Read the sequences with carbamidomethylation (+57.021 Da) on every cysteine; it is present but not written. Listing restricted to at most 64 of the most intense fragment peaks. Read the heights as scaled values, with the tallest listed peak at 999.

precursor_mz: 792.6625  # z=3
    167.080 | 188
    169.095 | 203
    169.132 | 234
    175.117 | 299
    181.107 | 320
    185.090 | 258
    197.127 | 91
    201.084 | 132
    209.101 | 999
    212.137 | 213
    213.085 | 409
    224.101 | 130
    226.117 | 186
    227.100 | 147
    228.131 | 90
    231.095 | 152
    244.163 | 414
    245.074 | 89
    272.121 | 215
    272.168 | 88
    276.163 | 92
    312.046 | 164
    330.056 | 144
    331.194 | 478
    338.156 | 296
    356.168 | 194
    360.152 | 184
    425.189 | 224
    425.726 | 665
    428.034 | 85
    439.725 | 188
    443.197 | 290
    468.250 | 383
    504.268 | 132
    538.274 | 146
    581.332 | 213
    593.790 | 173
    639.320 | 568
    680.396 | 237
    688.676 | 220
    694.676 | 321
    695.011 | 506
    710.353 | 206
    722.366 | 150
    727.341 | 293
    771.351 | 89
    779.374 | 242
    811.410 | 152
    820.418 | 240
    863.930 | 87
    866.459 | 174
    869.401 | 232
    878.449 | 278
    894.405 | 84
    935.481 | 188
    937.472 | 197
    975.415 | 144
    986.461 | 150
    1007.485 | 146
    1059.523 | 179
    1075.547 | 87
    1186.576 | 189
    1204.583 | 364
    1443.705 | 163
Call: HAFSPVAS[+79.9663]VES[+79.9663]AS[+79.9663]GEVLHSPK (strong)
Precursor mass error: +0.8 ppm
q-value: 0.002
Source protein: Alpha-2-HS-glycoprotein (Ahsg, P24090)
Residues whose order the peaks leave open: H1-A2, P5-V6, S8-S13, G14-E15, P20-K21
Annotated peaks: 209.101 is b2+ | 639.320 is b6+ | 331.194 is y3+ | 244.163 is y2+ | 468.250 is y4+ | 181.107 is a2+ | 338.156 is b3-H2O+ | 443.197 is b4+ | 878.449 is b9-H3PO4+ | 185.090 is internal-SP | 779.374 is b8-H3PO4+ | 680.396 is y6+ | 169.132 is internal-PV-CO | 425.189 is b4-H2O+ | 581.332 is y5+ | 710.353 is b7+ | 356.168 is b3+ | 439.725 is b9-H3PO4++ | 167.080 is internal-SP-H2O | 935.481 is y9-H3PO4+ | 226.117 is y4-NH3++ | 866.459 is y8+ | 1007.485 is b10-H3PO4+ | 197.127 is internal-PV

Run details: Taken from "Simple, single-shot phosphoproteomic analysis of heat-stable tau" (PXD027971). The study's record names Macaca mulatta and Rattus norvegicus. Digestion protease: trypsin. Instrument: Q Exactive.